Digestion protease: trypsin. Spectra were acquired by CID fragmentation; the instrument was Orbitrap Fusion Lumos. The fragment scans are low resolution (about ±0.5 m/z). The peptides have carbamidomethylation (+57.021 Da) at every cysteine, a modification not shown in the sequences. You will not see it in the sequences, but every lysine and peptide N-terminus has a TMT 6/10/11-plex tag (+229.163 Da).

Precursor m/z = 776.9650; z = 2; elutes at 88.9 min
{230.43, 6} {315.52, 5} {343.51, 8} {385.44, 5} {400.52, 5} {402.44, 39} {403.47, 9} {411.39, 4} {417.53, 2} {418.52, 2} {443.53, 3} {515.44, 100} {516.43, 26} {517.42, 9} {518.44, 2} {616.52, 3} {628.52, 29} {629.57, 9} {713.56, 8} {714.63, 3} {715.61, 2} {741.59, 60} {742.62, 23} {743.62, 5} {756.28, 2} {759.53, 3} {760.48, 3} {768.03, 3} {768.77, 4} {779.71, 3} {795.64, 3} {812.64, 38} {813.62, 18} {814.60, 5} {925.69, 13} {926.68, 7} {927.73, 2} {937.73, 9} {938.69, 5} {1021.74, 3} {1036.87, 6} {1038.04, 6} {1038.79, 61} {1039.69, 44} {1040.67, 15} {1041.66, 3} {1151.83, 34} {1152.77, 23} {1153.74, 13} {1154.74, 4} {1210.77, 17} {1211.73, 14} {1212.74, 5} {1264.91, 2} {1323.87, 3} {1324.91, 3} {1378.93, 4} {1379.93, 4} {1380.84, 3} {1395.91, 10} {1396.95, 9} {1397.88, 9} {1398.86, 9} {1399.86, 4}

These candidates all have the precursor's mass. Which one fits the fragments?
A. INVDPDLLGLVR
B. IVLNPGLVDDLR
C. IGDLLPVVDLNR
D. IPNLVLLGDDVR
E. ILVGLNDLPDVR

(C)

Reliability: 99%
What each peak is:
mz,ion
315.52,a1
343.51,b1
385.44,y3-NH3
400.52,b2
402.44,y3
403.47,y3+i
515.44,b3
516.43,b3+i
517.42,y4
518.44,y4+i
616.52,y5
628.52,b4
629.57,b4+i
713.56,a5
741.59,b5
742.62,b5+i
768.03,parent-H2O(2+)
795.64,y7-NH3
812.64,y7
813.62,y7+i
925.69,y8
926.68,y8+i
937.73,b7
938.69,b7+i
1021.74,y9-NH3
1036.87,b8
1038.79,y9
1039.69,y9+i
1151.83,b9
1152.77,b9+i
1153.74,y10
1154.74,y10+i
1210.77,y11
1211.73,y11+i
1264.91,b10
1378.93,b11
1379.93,b11+i